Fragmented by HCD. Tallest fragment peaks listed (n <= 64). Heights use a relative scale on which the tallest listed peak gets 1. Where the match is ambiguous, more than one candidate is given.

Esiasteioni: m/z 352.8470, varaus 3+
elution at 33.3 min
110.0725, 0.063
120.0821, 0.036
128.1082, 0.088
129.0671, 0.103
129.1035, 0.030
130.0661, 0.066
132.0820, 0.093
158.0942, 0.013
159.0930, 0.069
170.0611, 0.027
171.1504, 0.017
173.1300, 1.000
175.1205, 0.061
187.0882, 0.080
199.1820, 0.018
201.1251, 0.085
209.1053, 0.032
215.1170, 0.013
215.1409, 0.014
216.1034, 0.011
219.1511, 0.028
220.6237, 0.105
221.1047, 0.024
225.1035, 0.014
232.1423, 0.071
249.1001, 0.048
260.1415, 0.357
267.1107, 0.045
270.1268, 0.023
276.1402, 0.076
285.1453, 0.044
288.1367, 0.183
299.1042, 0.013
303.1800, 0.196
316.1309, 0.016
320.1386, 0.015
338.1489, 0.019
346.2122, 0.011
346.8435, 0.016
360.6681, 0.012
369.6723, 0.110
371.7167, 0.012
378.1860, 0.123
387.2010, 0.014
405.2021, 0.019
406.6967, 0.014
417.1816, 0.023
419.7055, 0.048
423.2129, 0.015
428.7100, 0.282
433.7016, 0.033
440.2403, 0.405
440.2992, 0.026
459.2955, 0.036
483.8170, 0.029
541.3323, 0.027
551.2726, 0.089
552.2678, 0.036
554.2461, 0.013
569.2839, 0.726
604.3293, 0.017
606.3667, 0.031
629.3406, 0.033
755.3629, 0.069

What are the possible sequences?
SITWEHAGR
Estimated confidence: confident

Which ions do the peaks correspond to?
m/z 175.1205: y(1) +R
m/z 232.1423: y(2) +G
m/z 303.1800: y(3) +A
m/z 440.2403: y(4) +H
m/z 220.6237: y(4)++
m/z 569.2839: y(5) +E
m/z 285.1453: y(5)++
m/z 755.3629: y(6) +W
m/z 378.1860: y(6)++
m/z 428.7100: y(7)++ +T
m/z 201.1251: b(2) +SI
m/z 158.0942: y(1)-NH3
m/z 215.1170: y(2)-NH3
m/z 423.2129: y(4)-NH3
m/z 551.2726: y(5)-H2O
m/z 276.1402: y(5)-H2O++
m/z 369.6723: y(6)-NH3++
m/z 419.7055: y(7)-H2O++
m/z 173.1300: a(2)
m/z 346.8435: precursor-H2O+++
m/z 129.0671: int. AG
m/z 209.1053: int. HA
m/z 215.1409: int. IT
m/z 249.1001: int. EH-H2O
m/z 260.1415: int. TW-CO
m/z 267.1107: int. EH
m/z 270.1268: int. TW-H2O
m/z 288.1367: int. TW
m/z 316.1309: int. WE
m/z 320.1386: int. EHA-H2O
m/z 338.1489: int. EHA
m/z 417.1816: int. TWE
m/z 110.0725: imm. H
m/z 159.0930: imm. W

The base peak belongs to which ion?
It is a(2) at m/z 173.1300: the first 2 residues (SI), charge 1+, minus CO.

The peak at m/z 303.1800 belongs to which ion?
At m/z 303.1800: y(3), corresponding to the last 3 residues (AGR), charge 1+.

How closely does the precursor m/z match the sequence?
The m/z should be 352.8456 in theory, so the error is +4.1 ppm.